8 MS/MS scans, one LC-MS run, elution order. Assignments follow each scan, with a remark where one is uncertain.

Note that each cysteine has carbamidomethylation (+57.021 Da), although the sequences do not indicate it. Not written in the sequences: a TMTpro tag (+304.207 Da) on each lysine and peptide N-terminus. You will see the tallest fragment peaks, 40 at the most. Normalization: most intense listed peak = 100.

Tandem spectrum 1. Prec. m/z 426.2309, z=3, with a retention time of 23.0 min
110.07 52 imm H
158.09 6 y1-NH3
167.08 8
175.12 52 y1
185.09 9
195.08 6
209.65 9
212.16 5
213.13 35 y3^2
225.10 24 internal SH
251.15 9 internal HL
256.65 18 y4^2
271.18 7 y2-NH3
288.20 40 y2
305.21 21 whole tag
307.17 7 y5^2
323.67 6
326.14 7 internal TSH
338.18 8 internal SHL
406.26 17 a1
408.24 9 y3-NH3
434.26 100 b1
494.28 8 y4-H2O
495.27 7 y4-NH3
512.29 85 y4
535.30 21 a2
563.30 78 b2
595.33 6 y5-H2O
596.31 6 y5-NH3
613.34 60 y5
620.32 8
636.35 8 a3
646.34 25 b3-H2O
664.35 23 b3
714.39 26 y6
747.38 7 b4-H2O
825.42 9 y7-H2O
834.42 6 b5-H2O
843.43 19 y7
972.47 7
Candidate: EETTSHLR, probability 0.99
Modifications: only the fixed ones
Calculated monoisotopic mass: 1275.6744 Da
Share of listed intensity explained: 93%
Bond coverage: 7 of 7
Measured neutral mass: 1275.671 Da

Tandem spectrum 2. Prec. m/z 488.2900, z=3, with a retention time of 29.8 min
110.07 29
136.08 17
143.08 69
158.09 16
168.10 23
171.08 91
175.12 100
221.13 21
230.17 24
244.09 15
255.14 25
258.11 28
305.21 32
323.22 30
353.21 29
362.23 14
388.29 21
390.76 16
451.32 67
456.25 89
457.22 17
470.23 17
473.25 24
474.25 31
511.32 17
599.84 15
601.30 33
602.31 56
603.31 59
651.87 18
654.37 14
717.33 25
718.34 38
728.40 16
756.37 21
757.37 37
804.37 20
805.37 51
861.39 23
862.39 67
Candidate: unassigned
Measured neutral mass: 1461.848 Da

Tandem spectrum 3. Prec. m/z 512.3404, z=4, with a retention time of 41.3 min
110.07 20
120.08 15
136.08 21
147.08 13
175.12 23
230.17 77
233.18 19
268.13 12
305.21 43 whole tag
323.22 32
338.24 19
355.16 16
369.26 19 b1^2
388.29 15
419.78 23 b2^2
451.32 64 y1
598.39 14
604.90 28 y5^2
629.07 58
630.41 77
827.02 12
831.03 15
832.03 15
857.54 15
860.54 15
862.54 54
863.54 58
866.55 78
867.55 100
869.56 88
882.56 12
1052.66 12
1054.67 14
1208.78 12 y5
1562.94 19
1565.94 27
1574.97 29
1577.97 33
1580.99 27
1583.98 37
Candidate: KTPVEKK, probability 0.90
Modifications: only the fixed ones
Calculated monoisotopic mass: 2045.3355 Da
Share of listed intensity explained: 15%
Bond coverage: 3 of 6
Organism: Homo sapiens
Measured neutral mass: 2045.332 Da

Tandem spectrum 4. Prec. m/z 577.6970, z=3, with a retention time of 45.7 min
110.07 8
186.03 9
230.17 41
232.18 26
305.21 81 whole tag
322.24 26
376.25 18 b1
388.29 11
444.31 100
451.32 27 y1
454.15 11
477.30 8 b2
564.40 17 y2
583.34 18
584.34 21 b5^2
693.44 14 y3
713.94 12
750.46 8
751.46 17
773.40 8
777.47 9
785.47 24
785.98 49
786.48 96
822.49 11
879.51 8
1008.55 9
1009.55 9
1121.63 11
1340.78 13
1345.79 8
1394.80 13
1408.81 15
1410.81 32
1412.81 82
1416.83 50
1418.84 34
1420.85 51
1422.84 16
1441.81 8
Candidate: ATEKELK, probability 0.85
Modifications: only the fixed ones
Calculated monoisotopic mass: 1730.0760 Da
Share of listed intensity explained: 18%
Bond coverage: 5 of 6
Organism: Homo sapiens
Measured neutral mass: 1730.069 Da

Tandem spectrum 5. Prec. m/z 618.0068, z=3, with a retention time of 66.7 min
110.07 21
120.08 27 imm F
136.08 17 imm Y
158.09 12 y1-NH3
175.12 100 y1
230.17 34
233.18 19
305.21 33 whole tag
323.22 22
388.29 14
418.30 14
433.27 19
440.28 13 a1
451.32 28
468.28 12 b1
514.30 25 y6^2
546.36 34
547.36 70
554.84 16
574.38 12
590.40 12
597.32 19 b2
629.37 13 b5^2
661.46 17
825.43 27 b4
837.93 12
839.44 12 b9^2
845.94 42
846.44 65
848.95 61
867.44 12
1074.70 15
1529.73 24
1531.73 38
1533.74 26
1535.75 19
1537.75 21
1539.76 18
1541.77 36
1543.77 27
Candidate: YELDKAFSDR, probability 0.99
Modifications: only the fixed ones
Calculated monoisotopic mass: 1851.0024 Da
Share of listed intensity explained: 29%
Bond coverage: 5 of 9
Organism: Homo sapiens
Measured neutral mass: 1850.999 Da

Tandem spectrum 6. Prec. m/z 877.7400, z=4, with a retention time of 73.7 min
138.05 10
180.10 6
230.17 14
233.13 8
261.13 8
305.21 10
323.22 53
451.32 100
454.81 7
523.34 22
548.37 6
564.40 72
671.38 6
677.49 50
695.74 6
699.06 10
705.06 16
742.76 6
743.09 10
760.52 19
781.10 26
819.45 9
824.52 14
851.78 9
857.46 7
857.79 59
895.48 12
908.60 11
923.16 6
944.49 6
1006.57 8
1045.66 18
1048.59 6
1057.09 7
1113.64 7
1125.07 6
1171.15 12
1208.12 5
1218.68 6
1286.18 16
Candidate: unassigned
Measured neutral mass: 3506.931 Da

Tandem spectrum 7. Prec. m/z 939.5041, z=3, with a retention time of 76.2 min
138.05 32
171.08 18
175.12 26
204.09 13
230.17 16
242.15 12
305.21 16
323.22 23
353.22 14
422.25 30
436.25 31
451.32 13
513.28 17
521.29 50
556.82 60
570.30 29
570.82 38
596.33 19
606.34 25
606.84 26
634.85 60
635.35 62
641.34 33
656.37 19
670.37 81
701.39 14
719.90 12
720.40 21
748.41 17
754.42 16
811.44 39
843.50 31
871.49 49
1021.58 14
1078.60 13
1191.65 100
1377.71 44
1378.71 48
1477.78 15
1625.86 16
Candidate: unassigned
Measured neutral mass: 2815.490 Da

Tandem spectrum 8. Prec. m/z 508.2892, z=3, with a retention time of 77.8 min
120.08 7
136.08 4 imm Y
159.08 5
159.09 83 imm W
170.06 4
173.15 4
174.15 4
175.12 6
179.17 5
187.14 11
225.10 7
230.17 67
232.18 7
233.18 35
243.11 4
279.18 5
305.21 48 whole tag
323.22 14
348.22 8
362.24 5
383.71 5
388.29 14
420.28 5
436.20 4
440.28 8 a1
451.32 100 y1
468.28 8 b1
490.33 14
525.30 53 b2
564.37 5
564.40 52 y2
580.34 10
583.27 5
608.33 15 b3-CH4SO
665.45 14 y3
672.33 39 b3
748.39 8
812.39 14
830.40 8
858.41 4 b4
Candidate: YGM[+15.9949]WTIK, probability 0.90
Modifications: oxidation on M3
Calculated monoisotopic mass: 1521.8511 Da
Share of listed intensity explained: 60%
Bond coverage: 6 of 6
Organism: Homo sapiens
Measured neutral mass: 1521.846 Da

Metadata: The sample derives from Homo sapiens. Protease for the digest: trypsin. Acquisition details: instrument Orbitrap Exploris 480, fragmentation HCD.